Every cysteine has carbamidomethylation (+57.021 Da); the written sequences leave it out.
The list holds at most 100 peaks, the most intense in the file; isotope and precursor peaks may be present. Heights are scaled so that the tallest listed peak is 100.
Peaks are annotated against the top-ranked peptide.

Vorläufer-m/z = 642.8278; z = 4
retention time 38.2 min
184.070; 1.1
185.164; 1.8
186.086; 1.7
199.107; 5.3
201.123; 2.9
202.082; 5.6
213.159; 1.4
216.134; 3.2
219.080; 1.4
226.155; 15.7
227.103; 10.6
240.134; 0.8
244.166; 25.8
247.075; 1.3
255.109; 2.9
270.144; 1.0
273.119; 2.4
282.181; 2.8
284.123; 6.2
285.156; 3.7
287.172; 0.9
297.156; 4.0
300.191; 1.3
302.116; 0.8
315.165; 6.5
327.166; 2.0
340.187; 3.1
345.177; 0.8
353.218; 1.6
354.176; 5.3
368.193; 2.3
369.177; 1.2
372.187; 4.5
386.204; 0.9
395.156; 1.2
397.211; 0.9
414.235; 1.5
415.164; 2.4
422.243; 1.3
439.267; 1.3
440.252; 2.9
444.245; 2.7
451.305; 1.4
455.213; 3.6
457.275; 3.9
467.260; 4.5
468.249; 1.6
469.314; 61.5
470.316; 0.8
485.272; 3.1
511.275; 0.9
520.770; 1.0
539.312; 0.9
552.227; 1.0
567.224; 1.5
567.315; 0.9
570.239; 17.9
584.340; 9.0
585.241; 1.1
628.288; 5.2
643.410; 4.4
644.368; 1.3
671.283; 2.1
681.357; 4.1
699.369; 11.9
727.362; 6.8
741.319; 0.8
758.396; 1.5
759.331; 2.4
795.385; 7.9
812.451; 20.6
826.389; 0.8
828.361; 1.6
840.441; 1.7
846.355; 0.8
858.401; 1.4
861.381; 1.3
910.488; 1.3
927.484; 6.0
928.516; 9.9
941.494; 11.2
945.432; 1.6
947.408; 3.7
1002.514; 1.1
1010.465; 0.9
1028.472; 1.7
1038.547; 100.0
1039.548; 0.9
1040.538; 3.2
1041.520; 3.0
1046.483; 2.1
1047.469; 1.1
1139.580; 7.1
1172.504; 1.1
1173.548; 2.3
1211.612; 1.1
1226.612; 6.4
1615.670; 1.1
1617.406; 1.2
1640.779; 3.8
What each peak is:
244.166: y2 +PK
469.314: y4 +PK
699.369: y6 +DD
812.451: y7 +L
941.494: y8 +E
1038.547: y9 +P
1226.612: y11 +ST
1640.779: y15
285.156: b3 +VAN
372.187: b4 +S
485.272: b5 +I
584.340: b6 +V
928.516: b9 +SKE
226.155: y2-H2O
451.305: y4-H2O
681.357: y6-H2O
354.176: b4-H2O
467.260: b5-H2O
468.249: b5-NH3
567.315: b6-NH3
910.488: b9-H2O
457.275: a5
184.070: int. NS-H2O
185.164: int. IV-CO
186.086: int. AN
199.107: int. TP
201.123: int. SI
202.082: int. NS
213.159: int. IV
216.134: int. SK
219.080: int. MS
227.103: int. EP
247.075: int. DM
255.109: int. ANS-H2O
273.119: int. ANS
282.181: int. SIV-H2O
284.123: int. PAD
297.156: int. NSI-H2O
300.191: int. SIV
315.165: int. NSI
327.166: int. SKE-H2O
340.187: int. PEL
345.177: int. SKE
386.204: int. ANSI
414.235: int. NSIV
415.164: int. PADM
444.245: int. VSKE
455.213: int. PELD
570.239: int. PELDD
470.316: y4 13C
1039.548: y9 13C
Top hit: VANSIVSKEPADMSTPELDDPKPK (near certain)
Modifications: none
Calculated monoisotopic mass: 2567.2789 Da
Error: +1.2 ppm

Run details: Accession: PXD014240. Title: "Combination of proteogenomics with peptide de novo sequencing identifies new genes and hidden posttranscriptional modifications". organism=Sordaria macrospora. Digested with trypsin.